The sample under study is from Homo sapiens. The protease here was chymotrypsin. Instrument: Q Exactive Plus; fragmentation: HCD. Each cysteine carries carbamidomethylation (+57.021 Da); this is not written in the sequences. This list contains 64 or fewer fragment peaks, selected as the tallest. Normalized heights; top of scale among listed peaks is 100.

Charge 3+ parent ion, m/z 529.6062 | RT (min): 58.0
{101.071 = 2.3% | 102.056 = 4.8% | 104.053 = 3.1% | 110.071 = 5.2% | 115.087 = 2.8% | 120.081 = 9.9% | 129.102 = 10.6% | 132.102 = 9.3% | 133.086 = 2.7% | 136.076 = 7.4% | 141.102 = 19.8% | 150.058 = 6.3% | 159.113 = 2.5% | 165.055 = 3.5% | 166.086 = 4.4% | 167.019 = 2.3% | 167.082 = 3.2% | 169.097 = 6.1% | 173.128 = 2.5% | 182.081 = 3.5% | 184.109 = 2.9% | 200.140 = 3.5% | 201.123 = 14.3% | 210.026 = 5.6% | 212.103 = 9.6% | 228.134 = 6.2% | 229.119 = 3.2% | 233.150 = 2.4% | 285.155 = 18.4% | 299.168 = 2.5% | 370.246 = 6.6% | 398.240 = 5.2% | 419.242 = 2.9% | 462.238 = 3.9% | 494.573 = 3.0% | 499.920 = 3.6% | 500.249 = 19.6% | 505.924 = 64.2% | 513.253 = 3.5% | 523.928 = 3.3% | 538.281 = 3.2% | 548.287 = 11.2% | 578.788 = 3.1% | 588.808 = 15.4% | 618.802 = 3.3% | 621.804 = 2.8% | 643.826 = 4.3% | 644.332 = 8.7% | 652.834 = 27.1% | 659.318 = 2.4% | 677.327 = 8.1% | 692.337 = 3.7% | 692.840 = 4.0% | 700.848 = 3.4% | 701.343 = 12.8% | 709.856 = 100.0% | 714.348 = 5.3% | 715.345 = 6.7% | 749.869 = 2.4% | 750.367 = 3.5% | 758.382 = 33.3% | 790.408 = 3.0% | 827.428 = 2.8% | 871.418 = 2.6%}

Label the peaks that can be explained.
101.071 Imm-Q | 102.056 Imm-E | 104.053 Imm-M | 141.102 a2 | 150.058 y1 | 169.097 b2 | 184.109 PN-CO internal | 212.103 PN internal | 419.242 y3 | 505.924 y12+++ | 523.928 precursor-NH3+++ | 538.281 y8++ | 548.287 y4 | 588.808 y9++ | 643.826 y10-H2O++ | 652.834 y10++ | 659.318 y5-H2O | 677.327 y5 | 700.848 y11-H2O++ | 701.343 y11-NH3++ | 709.856 y11++ | 749.869 y12-NH3++ | 750.367 y12-NH3++ isotope | 758.382 y12++ | 790.408 y6

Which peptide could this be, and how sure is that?
* APNQTRELEERIM	90%